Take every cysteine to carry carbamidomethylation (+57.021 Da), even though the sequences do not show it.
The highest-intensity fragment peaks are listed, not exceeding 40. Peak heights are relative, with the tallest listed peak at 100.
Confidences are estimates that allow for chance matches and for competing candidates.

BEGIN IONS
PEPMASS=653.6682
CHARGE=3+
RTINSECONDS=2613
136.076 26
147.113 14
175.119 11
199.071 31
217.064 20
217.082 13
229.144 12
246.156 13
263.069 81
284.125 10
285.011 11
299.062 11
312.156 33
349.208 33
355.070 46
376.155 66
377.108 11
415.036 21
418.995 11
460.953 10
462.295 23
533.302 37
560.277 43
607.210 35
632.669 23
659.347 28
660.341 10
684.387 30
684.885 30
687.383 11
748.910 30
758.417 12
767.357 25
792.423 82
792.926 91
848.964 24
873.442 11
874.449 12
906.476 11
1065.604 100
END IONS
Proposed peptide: M[+15.9949]DLSESSKPLQQHLTTK, probability 0.99
PTMs: oxidation on M1 | Calculated mass: 1957.9779 Da | Protein: Glutamine and serine-rich protein 1 (QSER1, Q2KHR3) | Taxon: Homo sapiens
Identified fragments:
y1 147.113
b2-CH4SO 199.071
int. SE 217.082
b2 263.069
b3-CH4SO 312.156
y3 349.208
b3 376.155
y4 462.295
y9²⁺ 533.302
y12²⁺ 684.387
y12²⁺+i 684.885
y13²⁺ 748.910
y14²⁺ 792.423
y14²⁺+i 792.926
y15²⁺ 848.964
y16²⁺ 906.476
y9 1065.604

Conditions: Material from Homo sapiens was analysed. The sample: strain: COLO320. Digestion protease: trypsin. Fragmented using HCD.